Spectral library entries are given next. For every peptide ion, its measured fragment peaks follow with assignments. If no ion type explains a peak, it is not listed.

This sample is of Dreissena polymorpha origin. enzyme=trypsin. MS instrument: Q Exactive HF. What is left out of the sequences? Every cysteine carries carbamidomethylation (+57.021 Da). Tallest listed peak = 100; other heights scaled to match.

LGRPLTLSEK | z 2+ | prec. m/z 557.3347
> 84.045,15 = imm. E-H2O
> 84.081,38 = imm. K-NH3
> 86.097,100 = imm. L/I
> 102.055,20 = imm. E
> 112.087,7 = imm. R-NH3
> 129.102,52 = y1-H2O
> 130.087,21 = y1-NH3
> 147.113,31 = y1
> 171.112,3 = b2
> 258.144,12 = y2-H2O
> 276.155,3 = y2
> 327.215,10 = b3
> 363.189,8 = y3
> 638.400,8 = b6
> 723.485,11 = a7
> 751.483,7 = b7
> 820.501,7 = b8-H2O
> 838.513,8 = b8
> 967.567,11 = b9
Estimated confidence: 0.99